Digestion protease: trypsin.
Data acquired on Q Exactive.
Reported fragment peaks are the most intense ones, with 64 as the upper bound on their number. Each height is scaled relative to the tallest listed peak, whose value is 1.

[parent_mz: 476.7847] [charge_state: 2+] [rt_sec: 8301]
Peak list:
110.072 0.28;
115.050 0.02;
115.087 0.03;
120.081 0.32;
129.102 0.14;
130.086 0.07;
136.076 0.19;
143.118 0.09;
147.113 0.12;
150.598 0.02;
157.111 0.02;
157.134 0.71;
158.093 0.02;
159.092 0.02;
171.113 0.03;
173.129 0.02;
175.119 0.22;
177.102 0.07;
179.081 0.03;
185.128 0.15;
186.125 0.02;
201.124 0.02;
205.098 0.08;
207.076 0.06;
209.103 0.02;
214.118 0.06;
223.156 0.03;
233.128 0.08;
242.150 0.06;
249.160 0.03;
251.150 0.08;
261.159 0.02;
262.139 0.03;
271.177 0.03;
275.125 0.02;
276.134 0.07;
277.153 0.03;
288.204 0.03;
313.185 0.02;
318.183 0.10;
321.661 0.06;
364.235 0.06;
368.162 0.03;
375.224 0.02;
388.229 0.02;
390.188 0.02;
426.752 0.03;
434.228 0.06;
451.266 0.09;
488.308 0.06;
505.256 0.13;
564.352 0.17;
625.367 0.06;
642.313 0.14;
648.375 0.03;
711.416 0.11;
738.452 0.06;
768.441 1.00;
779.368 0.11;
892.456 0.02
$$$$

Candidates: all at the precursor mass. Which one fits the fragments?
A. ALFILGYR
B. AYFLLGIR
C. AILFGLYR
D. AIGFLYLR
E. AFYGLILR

D
The b and y ion matches total 3 for A, 2 for B, 4 for C, 8 for D and 2 for E.

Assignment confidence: 0.99
Matched peaks:
| m/z | ion |
|---|---|
| 175.119 | y1 |
| 288.204 | y2 |
| 451.266 | y3 |
| 564.352 | y4 |
| 711.416 | y5 |
| 768.441 | y6 |
| 185.128 | b2 |
| 242.150 | b3 |
| 158.093 | y1-17 |
| 271.177 | y2-17 |
| 157.134 | a2 |
| 143.118 | internal IG-28 |
| 171.113 | internal IG |
| 177.102 | internal GF-28 |
| 205.098 | internal GF |
| 249.160 | internal LY-28 |
| 261.159 | internal FL |
| 277.153 | internal LY |
| 318.183 | internal IGF |
| 120.081 | imm. F |
| 136.076 | imm. Y |